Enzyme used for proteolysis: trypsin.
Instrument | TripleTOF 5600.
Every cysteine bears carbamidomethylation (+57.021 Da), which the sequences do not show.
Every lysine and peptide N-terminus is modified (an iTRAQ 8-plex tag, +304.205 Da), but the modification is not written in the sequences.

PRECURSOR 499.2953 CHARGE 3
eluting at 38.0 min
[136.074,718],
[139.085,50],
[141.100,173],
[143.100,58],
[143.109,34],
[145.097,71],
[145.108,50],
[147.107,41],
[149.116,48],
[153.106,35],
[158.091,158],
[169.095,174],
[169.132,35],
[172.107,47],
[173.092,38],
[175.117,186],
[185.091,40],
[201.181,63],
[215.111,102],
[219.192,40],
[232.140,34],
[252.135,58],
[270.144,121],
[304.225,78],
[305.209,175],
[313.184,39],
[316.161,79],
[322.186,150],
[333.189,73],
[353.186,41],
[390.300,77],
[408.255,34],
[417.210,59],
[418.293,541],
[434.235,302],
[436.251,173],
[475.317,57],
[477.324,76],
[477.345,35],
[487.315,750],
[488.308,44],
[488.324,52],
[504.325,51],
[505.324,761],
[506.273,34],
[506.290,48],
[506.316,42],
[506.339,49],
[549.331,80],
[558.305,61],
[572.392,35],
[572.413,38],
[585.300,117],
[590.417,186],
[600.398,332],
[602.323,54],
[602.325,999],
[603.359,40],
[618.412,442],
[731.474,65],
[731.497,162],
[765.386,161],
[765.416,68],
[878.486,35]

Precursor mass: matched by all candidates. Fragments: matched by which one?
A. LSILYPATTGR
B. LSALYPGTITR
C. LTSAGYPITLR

(A)
The matched b and y ions number 10 for A, 3 for B and 2 for C.

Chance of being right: 99%
Ions assigned: 602.325 -> y6 | 505.324 -> b2 | 487.315 -> b2-H2O | 136.074 -> imm. Y | 418.293 -> b1 | 618.412 -> b3 | 600.398 -> b3-H2O | 434.235 -> y4 | 175.117 -> y1 | 590.417 -> a3 | 169.095 -> int(PA) | 731.497 -> b4 | 765.386 -> y7 | 158.091 -> y1-NH3 | 270.144 -> int(PAT) | 585.300 -> y6-NH3 | 215.111 -> y2-NH3 | 316.161 -> y3-NH3 | 390.300 -> a1 | 333.189 -> y3 | 145.097 -> int(AT-CO) | 417.210 -> y4-NH3 | 252.135 -> int(PAT-H2O) | 173.092 -> int(AT) | 232.140 -> y2